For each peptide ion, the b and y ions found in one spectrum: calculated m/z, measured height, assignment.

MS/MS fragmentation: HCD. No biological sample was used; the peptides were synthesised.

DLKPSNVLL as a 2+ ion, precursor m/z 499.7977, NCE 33
132.1019 / 335 "y1"
229.1183 / 66 "b2"
245.1860 / 425 "y2"
328.1741 / 66 "b6++"
357.2133 / 68 "b3"
377.7083 / 23 "b7++"
541.2980 / 32 "b5"
642.3821 / 19 "y6"
655.3409 / 933 "b6"
754.4094 / 999 "b7"
770.4771 / 62 "y7"
867.4935 / 75 "b8"

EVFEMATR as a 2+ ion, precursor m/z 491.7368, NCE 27
175.1190 / 65 "y1"
229.1183 / 235 "b2"
239.6257 / 6 "y4++"
276.1666 / 131 "y2"
304.1471 / 7 "y5++"
347.2037 / 411 "y3"
376.1867 / 22 "b3"
377.6812 / 253 "y6++"
427.2155 / 8 "y7++"
478.2442 / 861 "y4"
505.2293 / 14 "b4"
607.2868 / 619 "y5"
754.3552 / 999 "y6"
853.4236 / 19 "y7"

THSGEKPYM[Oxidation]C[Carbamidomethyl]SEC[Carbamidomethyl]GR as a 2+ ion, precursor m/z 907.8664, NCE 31
175.1190 / 49 "y1"
239.1139 / 999 "b2"
326.1459 / 276 "b3"
383.1674 / 74 "b4"
392.1711 / 167 "y3"
512.2100 / 557 "b5"
608.2457 / 60 "y5"
640.3049 / 601 "b6"
652.2650 / 65 "y10++"
768.2763 / 113 "y6"
788.8130 / 430 "y13++"
857.3425 / 173 "y14++"
1078.3751 / 60 "y8"
1175.4279 / 829 "y9"
1303.5228 / 163 "y10"
1432.5654 / 52 "y11"
1489.5868 / 133 "y12"
1576.6189 / 195 "y13"

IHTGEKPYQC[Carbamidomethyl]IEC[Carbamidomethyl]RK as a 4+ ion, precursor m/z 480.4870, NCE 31
147.1128 / 35 "y1"
232.1259 / 99 "y3++"
251.1503 / 644 "b2"
296.6472 / 39 "y4++"
303.2139 / 28 "y2"
352.1979 / 79 "b3"
353.1892 / 46 "y5++"
409.2194 / 19 "b4"
418.5304 / 487 "y9+++"
433.2046 / 65 "y6++"
461.2287 / 62 "y10+++"
463.2446 / 310 "y3"
497.2339 / 102 "y7++"
523.2501 / 144 "y12+++"
527.7695 / 78 "b9++"
538.2620 / 120 "b5"
556.9326 / 819 "y13+++"
578.7655 / 296 "y8++"
591.6118 / 46 "b14+++"
592.2872 / 556 "y4"
602.6189 / 346 "y14+++"
607.7848 / 77 "b10++"
627.2919 / 999 "y9++"
666.3569 / 29 "b6"
691.3394 / 132 "y10++"
705.3712 / 185 "y5"
755.8607 / 52 "y11++"
784.3714 / 133 "y12++"
834.8953 / 94 "y13++"
865.4019 / 205 "y6"
993.4604 / 69 "y7"
1156.5238 / 25 "y8"
1253.5765 / 43 "y9"

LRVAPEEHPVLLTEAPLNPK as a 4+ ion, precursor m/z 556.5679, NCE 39
147.1128 / 419 "y1"
244.1656 / 498 "y2"
284.6763 / 350 "y5++"
320.1949 / 20 "y6++"
358.2085 / 232 "y3"
369.2609 / 18 "b3"
398.2216 / 18 "b7++"
440.2980 / 47 "b4"
466.7511 / 721 "b8++"
471.2926 / 129 "y4"
515.2775 / 266 "b9++"
564.8116 / 999 "b10++"
568.3453 / 698 "y5"
621.3537 / 743 "b11++"
639.3824 / 195 "y6"
666.3933 / 106 "b6"
677.8957 / 111 "b12++"
728.4196 / 28 "b13++"
768.4250 / 95 "y7"
795.4359 / 282 "b7"
869.4727 / 31 "y8"
932.4948 / 350 "b8"

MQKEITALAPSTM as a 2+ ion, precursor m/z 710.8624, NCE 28
150.0583 / 52 "y1"
251.1060 / 227 "y2"
260.1064 / 71 "b2"
338.1380 / 45 "y3"
388.2013 / 17 "b3"
401.7100 / 9 "b7++"
435.1908 / 999 "y4"
458.2520 / 22 "b8++"
493.7706 / 41 "b9++"
506.2279 / 302 "y5"
517.2439 / 61 "b4"
542.2970 / 15 "b10++"
585.8130 / 3 "b11++"
619.3120 / 20 "y6"
630.3279 / 85 "b5"
636.3369 / 11 "b12++"
690.3491 / 15 "y7"
731.3756 / 38 "b6"
791.3968 / 19 "y8"
802.4128 / 86 "b7"
915.4968 / 165 "b8"
986.5339 / 450 "b9"
1161.6184 / 24 "y11"
1170.6188 / 26 "b11"
1271.6664 / 6 "b12"

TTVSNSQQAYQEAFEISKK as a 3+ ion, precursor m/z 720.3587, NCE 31
147.1128 / 166 "y1"
203.1026 / 597 "b2"
275.2078 / 76 "y2"
302.1711 / 43 "b3"
362.2398 / 298 "y3"
389.2031 / 64 "b4"
411.7396 / 31 "y7++"
475.3239 / 182 "y4"
590.2780 / 45 "b6"
604.3665 / 183 "y5"
621.8219 / 68 "y10++"
657.3405 / 75 "y11++"
721.3698 / 131 "y12++"
751.4349 / 221 "y6"
785.3990 / 105 "y13++"
822.4720 / 276 "y7"
828.9150 / 317 "y14++"
885.9365 / 330 "y15++"
917.4323 / 42 "b9"
929.4525 / 999 "y16++"
951.5146 / 302 "y8"
978.9867 / 549 "y17++"
1029.5105 / 69 "y18++"
1079.5731 / 301 "y9"
1242.6365 / 287 "y10"
1313.6736 / 273 "y11"
1441.7322 / 151 "y12"

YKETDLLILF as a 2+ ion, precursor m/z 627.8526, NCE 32
166.0863 / 556 "y1"
279.1703 / 958 "y2"
292.1656 / 82 "b2"
375.6871 / 15 "b6++"
392.2544 / 16 "y3"
421.2082 / 58 "b3"
432.2291 / 57 "b7++"
488.7711 / 20 "b8++"
522.2559 / 37 "b4"
637.2828 / 119 "b5"
750.3668 / 354 "b6"
863.4509 / 999 "b7"
976.5350 / 745 "b8"
1089.6190 / 63 "b9"

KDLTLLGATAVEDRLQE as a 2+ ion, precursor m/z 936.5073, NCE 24
244.1292 / 114 "b2"
276.1190 / 74 "y2"
357.2133 / 141 "b3"
458.2609 / 179 "b4"
545.3042 / 168 "y4"
571.3450 / 405 "b5"
660.3311 / 142 "y5"
684.4291 / 801 "b6"
741.4505 / 165 "b7"
789.3737 / 443 "y6"
798.9514 / 112 "b15++"
812.4876 / 418 "b8"
862.9807 / 690 "b16++"
888.4421 / 253 "y7"
913.5353 / 189 "b9"
959.4792 / 280 "y8"
984.5724 / 189 "b10"
1060.5270 / 358 "y9"
1083.6409 / 134 "b11"
1131.5641 / 193 "y10"
1188.5854 / 999 "y11"
1301.6696 / 397 "y12"
1414.7537 / 104 "y13"

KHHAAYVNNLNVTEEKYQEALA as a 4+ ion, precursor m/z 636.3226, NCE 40
203.1390 / 627 "y2"
266.1612 / 429 "b2"
354.6824 / 207 "b6++"
403.2187 / 194 "y4"
403.2201 / 194 "b3"
404.2166 / 325 "b7++"
461.2381 / 407 "b8++"
474.2572 / 238 "b4"
518.2596 / 999 "b9++"
531.2707 / 141 "b14+++"
545.2943 / 249 "b5"
574.2849 / 99 "b15+++"
574.8016 / 337 "b10++"
631.8231 / 212 "b11++"
681.3573 / 108 "b12++"
708.3576 / 404 "b6"
807.4260 / 309 "b7"
921.4689 / 248 "b8"
1035.5118 / 153 "b9"

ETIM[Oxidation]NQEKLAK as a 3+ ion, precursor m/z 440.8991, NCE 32
147.1128 / 836 "y1"
218.1499 / 722 "y2"
230.1681 / 36 "y4++"
231.0975 / 66 "b2"
294.6894 / 12 "y5++"
331.2340 / 513 "y3"
358.7187 / 73 "y6++"
415.7402 / 392 "y7++"
459.3289 / 286 "y4"
489.2579 / 999 "y8++"
545.7999 / 222 "y9++"
588.3715 / 390 "y5"
596.3237 / 86 "y10++"
716.4301 / 207 "y6"
830.4730 / 296 "y7"
977.5084 / 70 "y8"